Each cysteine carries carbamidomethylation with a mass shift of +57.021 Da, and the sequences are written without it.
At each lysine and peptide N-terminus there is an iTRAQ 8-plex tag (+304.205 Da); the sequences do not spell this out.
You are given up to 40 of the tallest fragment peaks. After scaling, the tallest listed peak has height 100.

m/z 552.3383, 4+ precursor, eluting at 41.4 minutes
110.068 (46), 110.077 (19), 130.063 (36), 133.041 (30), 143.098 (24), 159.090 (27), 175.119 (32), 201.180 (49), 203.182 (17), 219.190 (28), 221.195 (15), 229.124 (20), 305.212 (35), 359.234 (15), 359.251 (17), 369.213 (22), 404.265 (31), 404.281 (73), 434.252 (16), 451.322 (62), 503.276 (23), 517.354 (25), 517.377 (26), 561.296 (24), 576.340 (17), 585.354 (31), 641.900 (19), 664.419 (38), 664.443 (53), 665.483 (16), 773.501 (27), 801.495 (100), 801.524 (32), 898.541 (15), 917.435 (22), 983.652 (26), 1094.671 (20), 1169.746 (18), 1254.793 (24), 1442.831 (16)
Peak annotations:
451.32  y1
1094.67  y7
404.28  b1
517.38  b2
664.44  b3
801.50  b4
898.54  b5
585.35  b8++
641.90  b9++
1442.83  b10
576.34  b8-H2O++
773.50  a4
Possible identities: {"VIFHPLTGLCVLTK": 0.99}
Mods: only the fixed ones | Monoisotopic mass: 2205.3169 Da | Error: +3.3 ppm | Explained intensity: 39% | Cleavages seen: 10 of 13 | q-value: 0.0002 | Observed mass: 2205.324 Da | Order not shown by the fragments: L6-T7, V11-T13

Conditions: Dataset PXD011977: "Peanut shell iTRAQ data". The sample originates from Arachis hypogaea. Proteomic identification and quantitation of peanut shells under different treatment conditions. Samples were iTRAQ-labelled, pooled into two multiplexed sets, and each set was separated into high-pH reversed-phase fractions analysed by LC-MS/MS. Protease used: trypsin. Data acquired on TripleTOF 5600.